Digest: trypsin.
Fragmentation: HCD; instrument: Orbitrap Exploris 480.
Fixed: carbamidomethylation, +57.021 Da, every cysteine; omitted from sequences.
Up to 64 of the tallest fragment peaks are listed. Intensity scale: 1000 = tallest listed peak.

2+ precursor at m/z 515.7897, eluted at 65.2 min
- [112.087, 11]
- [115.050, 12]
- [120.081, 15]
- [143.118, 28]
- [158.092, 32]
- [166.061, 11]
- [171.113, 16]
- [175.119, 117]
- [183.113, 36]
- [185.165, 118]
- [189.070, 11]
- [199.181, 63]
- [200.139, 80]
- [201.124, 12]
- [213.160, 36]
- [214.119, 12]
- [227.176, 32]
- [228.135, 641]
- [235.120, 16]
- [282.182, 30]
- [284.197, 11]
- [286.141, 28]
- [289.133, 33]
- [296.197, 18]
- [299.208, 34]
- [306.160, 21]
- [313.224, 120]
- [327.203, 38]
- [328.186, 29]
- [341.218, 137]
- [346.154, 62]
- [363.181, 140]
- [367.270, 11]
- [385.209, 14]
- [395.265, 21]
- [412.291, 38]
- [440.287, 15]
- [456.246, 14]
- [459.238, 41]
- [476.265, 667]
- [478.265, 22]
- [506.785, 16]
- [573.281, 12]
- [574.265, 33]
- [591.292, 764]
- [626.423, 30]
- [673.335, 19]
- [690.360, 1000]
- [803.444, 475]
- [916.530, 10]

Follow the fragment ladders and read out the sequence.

The precursor ion (m/z 515.7897, charge 2+) has a neutral mass of 1029.565 Da.

y ladder, read from the C-terminal end, beginning with water plus a proton (19.018):
y1 175.119: +156.101 = R
y2 306.160: +131.041 = M
y3 363.181: +57.021 = G
y4 476.265: +113.084 = L/I
y5 591.292: +115.027 = D
y6 690.360: +99.068 = V
y7 803.444: +113.084 = L/I
y8 916.530: +113.086 = L/I
Gap between the last y ion and the whole peptide (MH+): 114.04 = perhaps N, or G + G

Start at 1.007 (a proton) and follow the b series from the N-terminus:
b 115.050: +114.043 = perhaps N, or G + G
b 228.135: +113.085 = L/I
b 341.218: +113.083 = L/I
b 440.287: +99.069 = V

Combined: (114.043 Da)LLVDLGMR. These steps give only the mass of each gap. Any L could be I.

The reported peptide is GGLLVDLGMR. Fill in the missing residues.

114.043 = GG (calculated 114.043)
The peptide's calculated mass is 1029.564 Da.

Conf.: confident, 99%
Ions assigned:
112.087	imm(R-NH3)
115.050	b2
143.118	int. GL-CO
158.092	y1-NH3
171.113	int. GL
175.119	y1
185.165	int. LV-CO
189.070	int. GM
199.181	int. LL-CO
200.139	a3
213.160	int. LV
227.176	int. LL
228.135	b3
284.197	int. GLL
286.141	int. DLG
289.133	y2-NH3
306.160	y2
313.224	a4
328.186	int. LVD
341.218	b4
346.154	y3-NH3
363.181	y3
385.209	int. VDLG
412.291	a5
440.287	b5
459.238	y4-NH3
476.265	y4
506.785	precursor-H2O++
573.281	y5-H2O
574.265	y5-NH3
591.292	y5
673.335	y6-NH3
690.360	y6
803.444	y7
916.530	y8